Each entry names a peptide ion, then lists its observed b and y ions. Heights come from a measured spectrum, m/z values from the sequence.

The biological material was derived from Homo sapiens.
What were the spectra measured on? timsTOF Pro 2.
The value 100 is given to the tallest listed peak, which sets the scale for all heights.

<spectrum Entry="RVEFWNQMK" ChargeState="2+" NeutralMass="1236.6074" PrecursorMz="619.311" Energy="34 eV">
<productMz>278.1533 385.2194 520.2548 532.2878 706.3341 718.3671 832.4100 960.4686 982.4451 1081.5135 1091.5092</productMz>
<h>100.0 7.4 43.8 58.7 41.3 60.4 73.5 33.9 43.8 53.7 34.7</h>
<label>"y2" "b3" "y4" "b4" "y5" "b5" "b6" "b7" "y7" "y8" "b8"</label>
</spectrum>

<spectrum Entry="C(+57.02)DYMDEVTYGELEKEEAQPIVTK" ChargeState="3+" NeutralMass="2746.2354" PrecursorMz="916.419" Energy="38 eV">
<productMz>248.1605 276.0649 347.2289 439.1282 557.3657 570.1687 571.8244 685.1956 685.4243 692.8878 756.4614 757.4091 785.9198 814.2382 867.3553 867.4514 885.5040 913.3066 917.9753 931.8766 967.5095 996.3979 1014.5466 1032.0308 1089.5443 1095.9457 1144.4722 1155.0645 1236.5962 1250.5483</productMz>
<h>51.6 55.9 31.2 48.9 43.6 33.3 52.7 44.1 33.9 61.3 21.0 49.5 64.5 60.7 52.1 53.8 10.8 24.7 66.7 55.9 32.8 64.5 25.3 40.9 100.0 54.8 59.7 71.5 24.7 54.8</h>
<label>"y2" "b2" "y3" "b3" "y5" "b4" "y10^2" "b5" "y6" "y12^2" "y7" "y13^2" "y14^2" "b6" "b14^2" "y15^2" "y8" "b7" "y16^2" "b15^2" "y17^2" "b16^2" "y9" "y18^2" "y19^2" "b18^2" "b19^2" "y20^2" "y21^2" "b21^2"</label>
</spectrum>

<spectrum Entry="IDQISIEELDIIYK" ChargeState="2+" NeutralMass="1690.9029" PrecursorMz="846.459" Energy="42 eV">
<productMz>229.1183 310.1761 357.1768 423.2602 470.2609 536.3442 557.2930 651.3712 670.3770 764.4553 799.4196 893.4979 928.4622 1022.5405 1041.5463 1135.6245 1156.5732 1222.6565 1335.7406 1463.7992</productMz>
<h>36.4 22.9 32.2 34.9 33.3 24.8 71.7 35.3 17.4 46.9 27.9 21.7 24.4 100.0 24.8 55.0 34.9 52.7 8.5 3.5</h>
<label>"b2" "y2" "b3" "y3" "b4" "y4" "b5" "y5" "b6" "y6" "b7" "y7" "b8" "y8" "b9" "y9" "b10" "y10" "y11" "y12"</label>
</spectrum>

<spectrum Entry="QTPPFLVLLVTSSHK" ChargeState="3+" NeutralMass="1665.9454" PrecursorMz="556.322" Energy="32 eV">
<productMz>284.1717 371.2037 424.2191 458.2358 559.2834 571.2875 622.3741 658.3519 670.9005 684.3715 719.4268 771.4359 783.4399 884.5200 896.5240 983.5884 1096.6725 1108.6765 1243.7408 1340.7937 1538.8940</productMz>
<h>32.8 14.1 24.5 25.3 83.4 14.5 15.8 38.6 44.4 100.0 45.7 36.9 39.8 36.5 21.6 7.9 12.5 3.7 18.3 13.7 3.7</h>
<label>"y2" "y3" "b4" "y4" "y5" "b5" "y11^2" "y6" "y12^2" "b6" "y13^2" "y7" "b7" "y8" "b8" "y9" "y10" "b10" "y11" "y12" "y14"</label>
</spectrum>

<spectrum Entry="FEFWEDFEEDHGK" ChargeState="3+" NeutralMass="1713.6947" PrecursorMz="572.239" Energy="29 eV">
<productMz>277.1183 456.2201 553.2253 585.2627 610.2660 646.2650 714.3053 719.7991 739.3086 784.3204 854.3356 861.3737 976.4007 1105.4432 1291.5226</productMz>
<h>74.5 40.4 46.0 36.6 23.0 80.1 91.9 100.0 53.4 50.9 8.1 26.7 52.8 41.0 29.8</h>
<label>"b2" "y4" "y9^2" "y5" "b4" "y10^2" "y6" "y11^2" "b5" "y12^2" "b6" "y7" "y8" "y9" "y10"</label>
</spectrum>

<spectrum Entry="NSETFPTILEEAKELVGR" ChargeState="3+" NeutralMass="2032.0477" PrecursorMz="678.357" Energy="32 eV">
<productMz>432.1725 572.3220 679.3879 701.4304 727.9143 772.4676 801.4485 851.9724 916.4937 1030.5527 1143.6368</productMz>
<h>100.0 84.2 65.0 75.8 95.0 60.0 93.3 50.8 40.0 47.5 28.3</h>
<label>"b4" "y10^2" "y12^2" "y6" "y13^2" "y7" "y14^2" "y15^2" "y16^2" "y9" "y10"</label>
</spectrum>

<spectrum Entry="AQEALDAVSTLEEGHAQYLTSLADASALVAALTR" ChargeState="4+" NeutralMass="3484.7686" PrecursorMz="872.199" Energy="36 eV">
<productMz>276.1666 329.1456 389.2507 407.7609 460.2878 513.2667 531.3250 628.2937 630.3933 743.4774 798.3992 814.5145 875.9158 885.4312 901.5466 972.5837 986.4789 1013.9894 1064.5133 1087.6106 1108.0293 1158.6477 1194.1136 1200.0898 1257.6034 1344.6956 1414.6697 1478.2328</productMz>
<h>34.8 37.1 27.1 46.6 24.0 39.8 26.2 37.5 51.6 82.4 39.8 77.8 46.1 19.0 27.6 37.5 18.1 100.0 35.3 20.4 29.4 15.4 51.1 43.0 38.5 4.1 19.0 24.9</h>
<label>"y2" "b3" "y3" "y8^2" "y4" "b5" "y5" "b6" "y6" "y7" "b8" "y8" "b17^2" "b9" "y9" "y10" "b10" "b19^2" "b20^2" "y11" "b21^2" "y12" "y23^2" "b23^2" "b24^2" "y26^2" "b14" "b29^2"</label>
</spectrum>

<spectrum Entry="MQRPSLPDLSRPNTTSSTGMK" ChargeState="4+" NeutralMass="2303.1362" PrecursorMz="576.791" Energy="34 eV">
<productMz>278.1533 335.1747 416.2075 463.2317 523.2545 590.2930 600.2922 610.2865 633.8090 690.3510 711.3342 713.3763 746.8881 747.8645 796.3909 797.4119 810.4291 812.3818 1023.4775</productMz>
<h>29.3 27.7 19.5 38.1 35.7 16.8 24.1 15.2 49.4 36.9 21.0 45.1 3.4 100.0 46.0 16.5 17.4 14.3 9.4</h>
<label>"y2" "y3" "b3" "b8^2" "y5" "y11^2" "b5" "y6" "y12^2" "y13^2" "y7" "b6" "b13^2" "y14^2" "y15^2" "b14^2" "b7" "y8" "y10"</label>
</spectrum>

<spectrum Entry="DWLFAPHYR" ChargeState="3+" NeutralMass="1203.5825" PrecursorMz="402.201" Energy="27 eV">
<productMz>238.1242 286.6506 322.1692 338.1823 395.7034 415.1976 434.2110 475.2412 572.2939 643.3311 790.3995 903.4835</productMz>
<h>25.4 14.5 20.8 16.7 25.2 16.4 9.3 11.8 100.0 48.8 29.4 7.9</h>
<label>"y3^2" "y4^2" "y5^2" "y2" "y6^2" "b3" "b7^2" "y3" "y4" "y5" "y6" "y7"</label>
</spectrum>